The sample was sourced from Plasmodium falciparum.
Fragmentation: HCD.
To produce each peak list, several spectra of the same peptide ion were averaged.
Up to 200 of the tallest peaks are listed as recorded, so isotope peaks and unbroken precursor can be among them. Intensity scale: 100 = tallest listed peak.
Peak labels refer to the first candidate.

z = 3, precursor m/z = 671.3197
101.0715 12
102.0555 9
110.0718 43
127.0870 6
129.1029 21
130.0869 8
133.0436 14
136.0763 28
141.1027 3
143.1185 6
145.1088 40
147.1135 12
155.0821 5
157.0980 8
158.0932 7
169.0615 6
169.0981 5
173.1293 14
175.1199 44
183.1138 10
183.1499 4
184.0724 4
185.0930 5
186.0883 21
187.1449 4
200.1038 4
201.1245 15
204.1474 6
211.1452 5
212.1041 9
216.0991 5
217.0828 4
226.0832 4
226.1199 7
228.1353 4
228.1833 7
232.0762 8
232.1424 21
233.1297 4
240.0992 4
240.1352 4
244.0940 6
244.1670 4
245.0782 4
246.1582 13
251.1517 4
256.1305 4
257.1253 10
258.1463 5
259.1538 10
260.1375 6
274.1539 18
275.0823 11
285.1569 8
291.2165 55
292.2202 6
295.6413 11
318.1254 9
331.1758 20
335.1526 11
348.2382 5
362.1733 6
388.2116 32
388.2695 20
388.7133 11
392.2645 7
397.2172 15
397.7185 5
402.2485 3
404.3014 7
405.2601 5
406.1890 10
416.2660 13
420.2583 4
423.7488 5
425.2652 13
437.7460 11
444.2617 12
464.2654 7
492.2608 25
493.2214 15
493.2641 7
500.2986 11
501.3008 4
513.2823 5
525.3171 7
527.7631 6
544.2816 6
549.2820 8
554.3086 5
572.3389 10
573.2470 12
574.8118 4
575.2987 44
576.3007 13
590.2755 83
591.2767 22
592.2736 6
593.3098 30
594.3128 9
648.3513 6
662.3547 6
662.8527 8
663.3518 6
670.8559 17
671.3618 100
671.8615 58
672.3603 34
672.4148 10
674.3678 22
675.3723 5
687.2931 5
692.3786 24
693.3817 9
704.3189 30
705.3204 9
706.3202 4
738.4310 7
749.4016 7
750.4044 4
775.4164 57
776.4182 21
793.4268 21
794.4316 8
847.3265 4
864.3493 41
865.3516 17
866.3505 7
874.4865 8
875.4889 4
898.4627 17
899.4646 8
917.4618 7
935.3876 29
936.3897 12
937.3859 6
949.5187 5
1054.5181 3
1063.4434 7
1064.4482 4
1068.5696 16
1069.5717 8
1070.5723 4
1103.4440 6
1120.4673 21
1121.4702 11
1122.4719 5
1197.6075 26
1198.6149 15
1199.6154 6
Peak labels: imm. Q 101.0715, internal VG-CO 129.1029, imm. C(cam) 133.0436, imm. Y 136.0763, tag ion 145.1088, internal VG 157.0980, y1-NH3 158.0932, internal TV-CO 173.1293, y1 175.1199, internal TV-H2O 183.1138, internal PS 185.0930, internal GQ 186.0883, internal QA 200.1038, internal TV 201.1245, a1 204.1474, internal NP 212.1041, internal AC(+57.02) 232.0762, b1 232.1424, internal TVG-H2O 240.1352, internal PSA 256.1305, internal GQA 257.1253, internal TVG 258.1463, internal C(+57.02)N 275.0823, internal VGQ 285.1569, y5++ 295.6413, y2-NH3 318.1254, y2 335.1526, internal PYT 362.1733, y3 406.1890, a3 464.2654, b3 492.2608, y4 493.2214, b3 13C 493.2641, y5-NH3 573.2470, b4-H2O 575.2987, b4-H2O 13C 576.3007, y5 590.2755, y5 13C 591.2767, y5 13C2 592.2736, b4 593.3098, b4 13C 594.3128, b5-H2O 674.3678, b5-H2O 13C 675.3723, y6-NH3 687.2931, b5 692.3786, b5 13C 693.3817, y6 704.3189, y6 13C 705.3204, y6 13C2 706.3202, b6-H2O 775.4164, b6-H2O 13C 776.4182, b6 793.4268, b6 13C 794.4316, y7-NH3 847.3265, y7 864.3493, y7 13C 865.3516, y7 13C2 866.3505, b7-H2O 874.4865, b7-H2O 13C 875.4889, y8 935.3876, y8 13C 936.3897, y8 13C2 937.3859, b8 949.5187, y9 1063.4434, y9 13C 1064.4482, y10-NH3 1103.4440, y10 1120.4673, y10 13C 1121.4702, y10 13C2 1122.4719
Likeliest peptide: (+144.10)-SPYTVTVGQAC(+57.02)NPSAC(+57.02)R, probability 99%
Mods: an iTRAQ 4-plex tag on the N-terminus, carbamidomethylation on C11 and carbamidomethylation on C16
Formula: C80[13C]3H134N25[15N]O28S2
Calculated mass: 2010.9373 Da
Explained intensity: 53%
Bonds covered: 15 of 16